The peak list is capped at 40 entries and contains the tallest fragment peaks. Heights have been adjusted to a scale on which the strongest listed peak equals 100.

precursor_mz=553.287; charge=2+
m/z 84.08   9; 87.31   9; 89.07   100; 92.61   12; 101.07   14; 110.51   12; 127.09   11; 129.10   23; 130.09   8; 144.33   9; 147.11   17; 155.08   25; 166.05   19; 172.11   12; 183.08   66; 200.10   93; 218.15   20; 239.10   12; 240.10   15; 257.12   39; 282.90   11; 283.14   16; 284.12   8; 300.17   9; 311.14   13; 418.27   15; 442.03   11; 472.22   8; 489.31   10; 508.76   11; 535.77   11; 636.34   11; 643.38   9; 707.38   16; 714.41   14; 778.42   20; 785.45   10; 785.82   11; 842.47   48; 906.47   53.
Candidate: AQGAAAM(ox)ATVAK (99%)
Elemental formula: C45H80N14O16S
Cleavages seen: 9 of 11
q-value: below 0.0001
Protein: Ecm29 proteasome adaptor and scaffold (ECPAS, A0A671YEI5)
Species: Sparus aurata
Precursor neutral mass: 1104.559 Da
Explained peaks: 200.10: b2+; 183.08: b2-NH3+; 906.47: y10+; 842.47: y10-CH4SO+; 257.12: b3+; 129.10: y1-H2O+; 218.15: y2+; 778.42: y8+; 147.11: y1+; 707.38: y7+; 418.27: y4+; 240.10: b3-NH3+; 101.07: Q immonium; 714.41: y8-CH4SO+; 311.14: b4-NH3+; 172.11: a2+; 636.34: y6+; 508.76: y11-H2O++; 489.31: y5+; 785.45: y9-CH4SO+; 643.38: y7-CH4SO+; 84.08: K-NH3 immonium; 130.09: y1-NH3+

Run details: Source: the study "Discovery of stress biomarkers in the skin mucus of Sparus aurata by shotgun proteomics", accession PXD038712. Sample from Sparus aurata. Conditions of this sample: material: skin mucus; treatment: hypoxia. The proteins underwent trypsin digestion. Acquisition was done on Q Exactive.